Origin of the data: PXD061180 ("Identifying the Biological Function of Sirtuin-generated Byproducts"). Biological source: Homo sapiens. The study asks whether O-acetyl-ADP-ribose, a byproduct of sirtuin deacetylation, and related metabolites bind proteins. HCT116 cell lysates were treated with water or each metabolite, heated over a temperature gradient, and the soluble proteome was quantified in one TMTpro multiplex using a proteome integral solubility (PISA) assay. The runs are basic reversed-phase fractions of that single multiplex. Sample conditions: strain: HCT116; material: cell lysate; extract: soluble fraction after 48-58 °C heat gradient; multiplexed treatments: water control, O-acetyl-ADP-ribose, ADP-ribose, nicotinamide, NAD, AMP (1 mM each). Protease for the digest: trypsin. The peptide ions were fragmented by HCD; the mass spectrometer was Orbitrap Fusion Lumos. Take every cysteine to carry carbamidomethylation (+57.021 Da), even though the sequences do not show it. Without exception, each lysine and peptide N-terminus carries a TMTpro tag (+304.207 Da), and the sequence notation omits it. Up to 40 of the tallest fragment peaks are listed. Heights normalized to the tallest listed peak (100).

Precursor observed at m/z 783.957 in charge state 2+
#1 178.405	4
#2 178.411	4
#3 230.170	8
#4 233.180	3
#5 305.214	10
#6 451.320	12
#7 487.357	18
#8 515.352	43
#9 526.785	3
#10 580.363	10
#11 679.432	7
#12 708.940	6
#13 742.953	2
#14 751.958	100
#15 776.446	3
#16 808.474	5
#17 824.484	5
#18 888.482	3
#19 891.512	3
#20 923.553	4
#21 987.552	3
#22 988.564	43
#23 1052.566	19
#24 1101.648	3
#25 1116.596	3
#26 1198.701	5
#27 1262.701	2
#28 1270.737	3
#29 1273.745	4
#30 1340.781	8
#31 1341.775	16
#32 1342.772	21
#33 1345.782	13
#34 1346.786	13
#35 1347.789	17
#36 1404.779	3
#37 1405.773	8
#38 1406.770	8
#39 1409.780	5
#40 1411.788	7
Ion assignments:
whole tag	305.21
y1	451.32
a2	487.36
b2	515.35
y6 2+	526.79
y2	580.36
y3	679.43
parent-CH4SO 2+	751.96
y4	808.47
b5-CH4SO	824.48
b5	888.48
y5-CH4SO	891.51
b6-CH4SO	923.55
b6	987.55
y6-CH4SO	988.56
y6	1052.57
y7-CH4SO	1101.65
b7	1116.60
Assignment: PLPM(+15.99)EVEK [near certain]
Theoretical neutral mass: 1565.8984 Da
Intensity explained: 64%
Bond coverage: 5 of 7
Protein match: Hepatoma-derived growth factor (HDGF, P51858)
Position in protein: 190-197
Taxon: Homo sapiens